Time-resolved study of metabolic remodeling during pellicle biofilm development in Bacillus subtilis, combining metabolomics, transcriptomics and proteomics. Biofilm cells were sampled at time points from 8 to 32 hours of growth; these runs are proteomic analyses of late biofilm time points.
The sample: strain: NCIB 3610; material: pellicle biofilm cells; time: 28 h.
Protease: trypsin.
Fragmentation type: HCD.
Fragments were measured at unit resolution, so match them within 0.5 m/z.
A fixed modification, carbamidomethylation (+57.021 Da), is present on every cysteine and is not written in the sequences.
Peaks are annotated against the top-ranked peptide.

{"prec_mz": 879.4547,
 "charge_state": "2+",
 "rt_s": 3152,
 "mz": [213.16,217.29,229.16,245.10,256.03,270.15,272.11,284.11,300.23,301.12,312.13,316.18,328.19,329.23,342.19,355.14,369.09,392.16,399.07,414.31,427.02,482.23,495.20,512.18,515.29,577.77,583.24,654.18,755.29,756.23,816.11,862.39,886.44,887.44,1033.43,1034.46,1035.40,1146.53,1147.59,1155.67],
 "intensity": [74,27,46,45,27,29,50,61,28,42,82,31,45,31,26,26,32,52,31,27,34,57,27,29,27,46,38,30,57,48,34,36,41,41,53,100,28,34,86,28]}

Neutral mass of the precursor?
Evaluating 2 × (m/z − 1.00728) gives 1756.895 Da.

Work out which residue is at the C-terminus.
Residue: arginine (R).

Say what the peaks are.
272.11  y2 +PR
482.23  y4 +PI
583.24  y5 +T
654.18  y6 +A
755.29  y7 +T
886.44  y8 +M
1033.43  y9 +F
1146.53  y10 +L
301.12  b3 +GQD
495.20  b5-H2O

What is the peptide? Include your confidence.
{"GQDPDVLFMTATPIPR": "90%"}

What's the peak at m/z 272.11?
m/z 272.11 is due to y2, that is, the last 2 residues (PR), charge 1+.

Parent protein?
ATP-dependent DNA helicase RecG (recG, O34942), residues 402 to 417.

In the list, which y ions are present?
y2, y4, y5, y6, y7, y8, y9 and y10.

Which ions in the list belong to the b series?
b3.